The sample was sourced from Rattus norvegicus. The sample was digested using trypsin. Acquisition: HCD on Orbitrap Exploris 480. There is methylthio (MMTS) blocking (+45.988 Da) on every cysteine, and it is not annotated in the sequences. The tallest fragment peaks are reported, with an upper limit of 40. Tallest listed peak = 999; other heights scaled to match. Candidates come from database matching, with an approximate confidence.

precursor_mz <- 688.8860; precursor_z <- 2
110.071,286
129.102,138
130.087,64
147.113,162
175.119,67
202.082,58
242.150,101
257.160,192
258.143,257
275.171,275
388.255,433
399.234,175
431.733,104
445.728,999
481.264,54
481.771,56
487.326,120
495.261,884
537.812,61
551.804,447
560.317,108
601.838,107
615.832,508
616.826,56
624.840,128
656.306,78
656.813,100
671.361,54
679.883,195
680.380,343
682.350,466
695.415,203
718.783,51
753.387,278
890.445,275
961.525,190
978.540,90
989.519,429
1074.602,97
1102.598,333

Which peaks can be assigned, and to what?
147.113 y(1) +K, 275.171 y(2) +Q, 388.255 y(3) +L, 487.326 y(4) +V, 695.415 y(6) +AH, 978.540 y(9) +PAD, 399.234 b(3) +RIE, 682.350 b(6) +PAD, 753.387 b(7) +A, 890.445 b(8) +H, 445.728 b(8)^2+, 989.519 b(9) +V, 495.261 b(9)^2+, 1102.598 b(10) +L, 551.804 b(10)^2+, 615.832 b(11)^2+ +Q, 129.102 y(1)-H2O, 130.087 y(1)-NH3, 257.160 y(2)-H2O, 258.143 y(2)-NH3, 481.264 y(9)-NH3^2+, 961.525 a(9), 1074.602 a(10), 679.883 prec-H2O^2+, 680.380 prec-NH3^2+, 242.150 internal LQ, 110.071 immonium H

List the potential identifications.
RIEPADAHVLQK [99%]

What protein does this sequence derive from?
N-alpha-acetyltransferase 50 (Naa50, A0A8I5ZQ10), residues 162 to 173.

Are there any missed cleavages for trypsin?
n = 1; after R1.

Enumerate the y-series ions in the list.
y1, y2, y3, y4, y6 and y9.

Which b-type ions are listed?
b3, b6, b7, b8, b9, b10 and b11.